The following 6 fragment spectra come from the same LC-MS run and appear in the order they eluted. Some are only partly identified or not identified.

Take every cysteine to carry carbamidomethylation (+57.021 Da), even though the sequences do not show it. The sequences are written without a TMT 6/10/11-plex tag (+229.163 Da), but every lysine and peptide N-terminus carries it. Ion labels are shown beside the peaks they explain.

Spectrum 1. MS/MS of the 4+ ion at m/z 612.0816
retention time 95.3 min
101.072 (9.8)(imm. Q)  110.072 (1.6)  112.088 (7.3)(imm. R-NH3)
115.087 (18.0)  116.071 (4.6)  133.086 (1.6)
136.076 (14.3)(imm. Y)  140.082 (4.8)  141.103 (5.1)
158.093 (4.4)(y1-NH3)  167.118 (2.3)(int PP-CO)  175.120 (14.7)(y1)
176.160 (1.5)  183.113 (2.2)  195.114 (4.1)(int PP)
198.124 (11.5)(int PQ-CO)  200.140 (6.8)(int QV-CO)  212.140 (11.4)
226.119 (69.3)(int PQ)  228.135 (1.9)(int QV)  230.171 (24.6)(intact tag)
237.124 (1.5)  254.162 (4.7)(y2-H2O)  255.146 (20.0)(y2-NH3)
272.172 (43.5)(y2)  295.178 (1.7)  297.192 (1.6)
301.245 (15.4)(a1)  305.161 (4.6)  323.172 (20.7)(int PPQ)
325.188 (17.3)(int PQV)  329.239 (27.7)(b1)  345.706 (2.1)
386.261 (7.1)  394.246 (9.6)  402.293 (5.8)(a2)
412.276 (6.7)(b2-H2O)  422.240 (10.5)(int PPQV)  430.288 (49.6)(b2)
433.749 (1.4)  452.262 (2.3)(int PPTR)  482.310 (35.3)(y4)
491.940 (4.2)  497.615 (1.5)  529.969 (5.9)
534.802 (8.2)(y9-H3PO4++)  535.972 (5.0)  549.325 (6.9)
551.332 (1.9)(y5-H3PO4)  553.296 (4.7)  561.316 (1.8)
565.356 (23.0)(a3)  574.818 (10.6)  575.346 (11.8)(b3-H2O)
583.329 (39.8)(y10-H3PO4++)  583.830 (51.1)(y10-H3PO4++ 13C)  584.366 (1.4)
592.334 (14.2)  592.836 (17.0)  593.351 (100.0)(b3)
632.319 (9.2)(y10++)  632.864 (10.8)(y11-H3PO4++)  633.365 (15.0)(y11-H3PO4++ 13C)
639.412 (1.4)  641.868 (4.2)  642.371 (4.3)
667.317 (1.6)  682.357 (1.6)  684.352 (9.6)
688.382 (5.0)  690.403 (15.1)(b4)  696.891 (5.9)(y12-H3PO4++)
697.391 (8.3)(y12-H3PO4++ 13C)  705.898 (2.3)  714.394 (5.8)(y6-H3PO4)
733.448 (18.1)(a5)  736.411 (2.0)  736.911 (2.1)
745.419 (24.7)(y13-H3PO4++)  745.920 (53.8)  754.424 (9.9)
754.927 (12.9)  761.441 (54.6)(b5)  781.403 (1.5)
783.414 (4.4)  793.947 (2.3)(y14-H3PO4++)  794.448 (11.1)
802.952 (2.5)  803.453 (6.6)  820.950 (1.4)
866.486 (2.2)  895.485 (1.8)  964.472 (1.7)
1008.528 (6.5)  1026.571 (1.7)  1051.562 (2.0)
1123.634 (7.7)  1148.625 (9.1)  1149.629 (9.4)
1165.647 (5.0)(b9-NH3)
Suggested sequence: VTYPAPPQVPPTRYS(+79.97)PIPR, 0.98
Molecular formula: C108[13C]4H175N27[15N]O31P; Stretches of unproven order: P6-V9, P10-S15, P16-I17

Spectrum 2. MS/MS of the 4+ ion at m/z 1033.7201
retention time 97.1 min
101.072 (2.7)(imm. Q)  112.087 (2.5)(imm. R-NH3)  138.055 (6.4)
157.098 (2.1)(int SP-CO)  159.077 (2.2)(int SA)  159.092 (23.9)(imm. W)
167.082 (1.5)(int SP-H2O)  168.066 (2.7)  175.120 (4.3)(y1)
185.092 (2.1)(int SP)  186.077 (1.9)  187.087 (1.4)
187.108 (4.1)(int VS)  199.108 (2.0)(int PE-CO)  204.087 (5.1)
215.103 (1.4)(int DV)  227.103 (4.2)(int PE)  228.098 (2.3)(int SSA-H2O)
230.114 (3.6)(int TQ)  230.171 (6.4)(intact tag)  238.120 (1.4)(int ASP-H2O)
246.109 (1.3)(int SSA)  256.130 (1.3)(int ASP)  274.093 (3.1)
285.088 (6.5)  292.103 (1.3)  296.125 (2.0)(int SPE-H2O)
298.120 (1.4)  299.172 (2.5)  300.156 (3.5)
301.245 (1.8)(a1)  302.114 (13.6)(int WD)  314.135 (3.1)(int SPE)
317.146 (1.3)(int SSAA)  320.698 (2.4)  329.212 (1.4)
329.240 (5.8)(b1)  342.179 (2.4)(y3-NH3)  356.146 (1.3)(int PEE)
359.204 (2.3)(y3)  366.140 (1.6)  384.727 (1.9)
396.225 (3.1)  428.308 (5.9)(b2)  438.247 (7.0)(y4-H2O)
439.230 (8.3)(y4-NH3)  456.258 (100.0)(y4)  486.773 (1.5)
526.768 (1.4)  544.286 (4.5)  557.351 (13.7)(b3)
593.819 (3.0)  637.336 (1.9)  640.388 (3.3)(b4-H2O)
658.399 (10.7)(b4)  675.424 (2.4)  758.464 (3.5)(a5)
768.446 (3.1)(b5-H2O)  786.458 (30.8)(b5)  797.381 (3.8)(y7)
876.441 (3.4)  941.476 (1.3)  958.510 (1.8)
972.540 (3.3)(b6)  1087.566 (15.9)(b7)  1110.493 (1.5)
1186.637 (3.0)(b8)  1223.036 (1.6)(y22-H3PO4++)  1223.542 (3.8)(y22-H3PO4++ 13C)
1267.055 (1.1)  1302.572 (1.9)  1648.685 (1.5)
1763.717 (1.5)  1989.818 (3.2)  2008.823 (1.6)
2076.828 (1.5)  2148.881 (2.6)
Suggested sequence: VVETQWDVSSAASPESPEECARPEEPAS(+79.97)PEDPPSR, 0.65 / VVETQWDVSSAASPES(+79.97)PEECARPEEPASPEDPPSR, 0.20 / another sequence or form, 0.15
Localization is not certain.

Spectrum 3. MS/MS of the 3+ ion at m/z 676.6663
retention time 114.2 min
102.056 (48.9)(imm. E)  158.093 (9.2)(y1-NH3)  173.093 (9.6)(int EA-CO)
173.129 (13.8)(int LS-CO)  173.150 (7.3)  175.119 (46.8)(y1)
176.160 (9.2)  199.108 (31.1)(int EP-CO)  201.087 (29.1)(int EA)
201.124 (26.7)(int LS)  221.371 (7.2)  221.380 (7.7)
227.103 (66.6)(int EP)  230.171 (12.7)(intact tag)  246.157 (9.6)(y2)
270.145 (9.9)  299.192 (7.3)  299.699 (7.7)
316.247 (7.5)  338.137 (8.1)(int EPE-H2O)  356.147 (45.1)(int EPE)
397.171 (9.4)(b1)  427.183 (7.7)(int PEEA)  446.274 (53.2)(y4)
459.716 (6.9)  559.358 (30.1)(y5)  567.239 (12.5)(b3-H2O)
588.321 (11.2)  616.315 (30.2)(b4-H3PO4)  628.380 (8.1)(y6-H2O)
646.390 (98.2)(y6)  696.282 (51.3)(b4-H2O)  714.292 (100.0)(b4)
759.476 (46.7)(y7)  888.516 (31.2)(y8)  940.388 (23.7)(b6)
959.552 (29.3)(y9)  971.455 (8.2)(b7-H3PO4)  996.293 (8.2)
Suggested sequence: S(+79.97)TSEPEEAELSLSLAR, 0.80 / ST(+79.97)SEPEEAELSLSLAR, 0.15
Localization is not certain.

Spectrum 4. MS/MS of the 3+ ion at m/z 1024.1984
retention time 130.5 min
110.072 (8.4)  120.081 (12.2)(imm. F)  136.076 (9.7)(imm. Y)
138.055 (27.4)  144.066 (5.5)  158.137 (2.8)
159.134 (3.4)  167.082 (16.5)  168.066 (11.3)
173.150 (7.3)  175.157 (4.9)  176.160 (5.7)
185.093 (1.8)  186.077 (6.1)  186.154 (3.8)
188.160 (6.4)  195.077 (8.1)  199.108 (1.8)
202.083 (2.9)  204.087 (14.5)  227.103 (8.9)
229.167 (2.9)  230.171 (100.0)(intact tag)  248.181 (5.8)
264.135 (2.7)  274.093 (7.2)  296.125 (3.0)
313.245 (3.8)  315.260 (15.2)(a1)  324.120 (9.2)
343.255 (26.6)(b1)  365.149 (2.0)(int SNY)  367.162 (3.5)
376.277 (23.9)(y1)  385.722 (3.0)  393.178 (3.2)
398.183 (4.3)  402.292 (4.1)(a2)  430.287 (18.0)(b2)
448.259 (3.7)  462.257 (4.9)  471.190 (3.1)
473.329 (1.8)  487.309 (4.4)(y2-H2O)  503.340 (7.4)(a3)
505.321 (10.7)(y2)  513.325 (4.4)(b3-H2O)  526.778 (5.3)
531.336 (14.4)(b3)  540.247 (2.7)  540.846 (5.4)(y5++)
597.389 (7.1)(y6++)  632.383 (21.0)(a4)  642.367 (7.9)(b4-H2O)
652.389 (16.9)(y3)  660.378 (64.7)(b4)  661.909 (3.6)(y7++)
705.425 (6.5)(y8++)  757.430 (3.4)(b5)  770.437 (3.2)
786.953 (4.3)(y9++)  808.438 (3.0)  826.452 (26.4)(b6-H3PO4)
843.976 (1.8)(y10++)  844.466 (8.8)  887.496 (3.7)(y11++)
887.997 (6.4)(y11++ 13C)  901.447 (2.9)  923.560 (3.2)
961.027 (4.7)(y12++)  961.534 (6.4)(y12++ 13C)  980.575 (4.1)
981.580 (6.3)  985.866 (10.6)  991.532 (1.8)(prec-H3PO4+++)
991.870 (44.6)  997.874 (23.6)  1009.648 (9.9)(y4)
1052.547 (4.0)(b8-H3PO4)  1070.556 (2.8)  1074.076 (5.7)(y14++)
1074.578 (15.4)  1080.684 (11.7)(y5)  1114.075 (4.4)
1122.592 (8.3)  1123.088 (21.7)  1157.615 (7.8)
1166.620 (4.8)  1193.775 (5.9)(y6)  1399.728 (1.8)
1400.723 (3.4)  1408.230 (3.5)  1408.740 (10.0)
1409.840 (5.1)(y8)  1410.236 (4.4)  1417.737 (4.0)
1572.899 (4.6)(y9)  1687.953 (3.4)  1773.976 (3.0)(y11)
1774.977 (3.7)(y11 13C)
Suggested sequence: LSTEPS(+79.97)PEFSNYSEIAKFEK, 0.99
Molecular formula: C128[13C]12H216N26[15N]3O45P; Stretches of unproven order: P7-E8

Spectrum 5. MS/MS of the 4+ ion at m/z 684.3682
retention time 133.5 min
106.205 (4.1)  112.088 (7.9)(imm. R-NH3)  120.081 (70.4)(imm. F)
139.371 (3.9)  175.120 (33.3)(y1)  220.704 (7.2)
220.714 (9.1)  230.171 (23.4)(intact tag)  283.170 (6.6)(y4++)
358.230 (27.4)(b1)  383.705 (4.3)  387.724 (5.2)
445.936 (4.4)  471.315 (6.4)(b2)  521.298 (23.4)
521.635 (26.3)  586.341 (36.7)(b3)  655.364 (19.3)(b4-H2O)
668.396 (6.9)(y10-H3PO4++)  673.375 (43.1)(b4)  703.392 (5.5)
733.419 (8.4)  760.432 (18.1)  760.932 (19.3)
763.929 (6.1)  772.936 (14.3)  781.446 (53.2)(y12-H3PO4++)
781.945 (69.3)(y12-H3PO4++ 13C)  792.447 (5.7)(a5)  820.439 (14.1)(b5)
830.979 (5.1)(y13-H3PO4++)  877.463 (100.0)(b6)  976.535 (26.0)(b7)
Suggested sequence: QIDSFGVVPESGSLKS(+79.97)PHRR, 0.60 / QIDSFGVVPESGS(+79.97)LKSPHRR, 0.20 / QIDSFGVVPES(+79.97)GSLKSPHRR, 0.15
Localization is not certain.

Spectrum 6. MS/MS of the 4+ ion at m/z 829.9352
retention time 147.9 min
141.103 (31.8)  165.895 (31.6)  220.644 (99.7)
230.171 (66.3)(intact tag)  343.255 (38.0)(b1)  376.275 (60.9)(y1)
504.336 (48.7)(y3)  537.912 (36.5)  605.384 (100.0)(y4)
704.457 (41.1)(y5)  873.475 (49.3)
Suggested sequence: LVDVICEKMS(+79.97)ESLDTADPAVTGAK, 0.25 / LVDVICEKMSES(+79.97)LDTADPAVTGAK, 0.20 / LVDVICEKMSESLDT(+79.97)ADPAVTGAK, 0.15 / another sequence or form, 0.40
Localization is not certain.

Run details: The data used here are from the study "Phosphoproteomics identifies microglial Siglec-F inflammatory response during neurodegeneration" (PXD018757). The sample is from Mus musculus. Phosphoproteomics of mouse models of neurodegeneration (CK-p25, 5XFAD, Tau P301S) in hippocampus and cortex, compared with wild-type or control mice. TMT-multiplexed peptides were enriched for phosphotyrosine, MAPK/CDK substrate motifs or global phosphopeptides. Conditions of this sample: method: TMT labelled, phosphopeptide enrichment, LC-MS/MS. The digesting enzyme was trypsin. MS2 fragmentation method: HCD.